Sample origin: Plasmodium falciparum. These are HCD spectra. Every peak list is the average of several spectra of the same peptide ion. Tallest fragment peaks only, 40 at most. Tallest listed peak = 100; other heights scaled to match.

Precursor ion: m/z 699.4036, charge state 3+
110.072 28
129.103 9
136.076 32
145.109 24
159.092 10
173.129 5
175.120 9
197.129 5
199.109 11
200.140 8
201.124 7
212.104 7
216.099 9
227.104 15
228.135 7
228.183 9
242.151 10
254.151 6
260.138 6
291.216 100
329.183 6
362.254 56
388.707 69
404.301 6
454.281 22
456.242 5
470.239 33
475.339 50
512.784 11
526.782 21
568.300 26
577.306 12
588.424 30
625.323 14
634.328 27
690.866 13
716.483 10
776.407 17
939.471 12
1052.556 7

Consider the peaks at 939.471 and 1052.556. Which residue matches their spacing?
The residue mass of leucine or isoleucine (L/I) is 113.084, which matches the gap of 113.085.

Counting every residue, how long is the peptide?
The peptide is 14 residues long.

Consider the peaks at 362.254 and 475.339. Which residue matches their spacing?
They sit 113.085 apart, and that matches leucine or isoleucine (L/I) (residue mass 113.084).

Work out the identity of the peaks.
  136.08 Imm-Y
  145.11 cleaved tag
  200.14 int. NL-CO
  216.10 int. TN
  228.14 int. NL
  242.15 int. LQ
  260.14 b1
  291.22 y1
  329.18 int. LTN
  362.25 y2
  388.71 b4^2
  470.24 b5^2
  475.34 y3
  526.78 b6^2
  568.30 b7-H2O^2
  577.31 b7^2
  588.42 y4
  625.32 b8-H2O^2
  634.33 b8^2
  690.87 b9^2
  716.48 y5
  776.41 b4
  939.47 b5
  1052.56 b6

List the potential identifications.
(+144.10)-DK(+144.10)EDYLTNLQILAK(+144.10)
Conf.: confident
Next best: none close

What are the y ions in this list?
y1, y2, y3, y4 and y5.

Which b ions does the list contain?
b1, b4, b5, b6, b7, b8 and b9.

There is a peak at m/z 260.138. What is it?
The ion observed at m/z 260.138 is b1. It represents the first residue (D), charge 1+.